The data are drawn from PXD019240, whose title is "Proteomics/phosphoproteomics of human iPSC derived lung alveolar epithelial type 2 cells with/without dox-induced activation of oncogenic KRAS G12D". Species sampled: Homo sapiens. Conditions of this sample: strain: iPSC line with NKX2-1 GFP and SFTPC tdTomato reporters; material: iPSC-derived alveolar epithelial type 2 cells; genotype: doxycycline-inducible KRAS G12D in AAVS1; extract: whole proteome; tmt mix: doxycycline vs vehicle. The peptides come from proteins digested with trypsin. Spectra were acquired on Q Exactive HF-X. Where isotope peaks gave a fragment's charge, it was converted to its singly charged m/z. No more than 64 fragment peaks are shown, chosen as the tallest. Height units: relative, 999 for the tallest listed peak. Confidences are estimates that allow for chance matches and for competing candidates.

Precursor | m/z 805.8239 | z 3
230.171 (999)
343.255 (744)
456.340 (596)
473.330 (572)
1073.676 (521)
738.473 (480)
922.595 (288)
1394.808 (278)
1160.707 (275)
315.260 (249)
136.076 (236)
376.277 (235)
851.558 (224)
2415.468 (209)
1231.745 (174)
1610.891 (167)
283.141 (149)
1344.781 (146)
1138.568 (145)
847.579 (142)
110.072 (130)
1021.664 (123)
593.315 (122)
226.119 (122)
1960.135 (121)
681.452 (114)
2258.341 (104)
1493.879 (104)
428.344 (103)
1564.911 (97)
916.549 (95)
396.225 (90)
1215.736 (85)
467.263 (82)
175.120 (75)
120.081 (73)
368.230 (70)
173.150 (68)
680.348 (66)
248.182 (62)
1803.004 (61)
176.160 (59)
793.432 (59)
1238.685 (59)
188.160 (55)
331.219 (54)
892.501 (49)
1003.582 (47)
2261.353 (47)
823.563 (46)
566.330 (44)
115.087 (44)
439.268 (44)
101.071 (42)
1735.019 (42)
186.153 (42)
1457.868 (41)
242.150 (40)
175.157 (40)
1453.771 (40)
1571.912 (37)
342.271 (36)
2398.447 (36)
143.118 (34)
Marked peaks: tag ion 230.17, b1 343.26, b2 456.34, y5 1073.68, b5 738.47, b7 922.60, y8 1394.81, y6 1160.71, a1 315.26, imm Y 136.08, y1 376.28, b6 851.56, precursor 2415.47, y7 1231.75, int. PQG 283.14, y3 847.58, b8 1021.66, int. PQ 226.12, y14 1960.14, b4 681.45, y9 1493.88, a2 428.34, y10 1564.91, int. LPQG 396.23, int. PQGLA 467.26, a6 823.56, int. PQGLAV 566.33, imm Q 101.07, y12 1735.02, int. GLA 242.15
Suggested sequence: [TMT6plex]-LLPQGLAVYASPENK[TMT6plex]K[TMT6plex]
Match probability: 99%
Competing matches: none close
Modifications: a TMT 6/10/11-plex tag on the N-terminus, a TMT 6/10/11-plex tag on K15 and a TMT 6/10/11-plex tag on K16; Molecular formula: C103[13C]12H190N23[15N]3O29; Monoisotopic mass: 2414.4506 Da; Precursor mass error: -0.3 ppm; Cleavages seen: 12 of 15; From protein: Large ribosomal subunit protein bL9m (MRPL9, Q9BYD2); Measured neutral mass: 2414.450 Da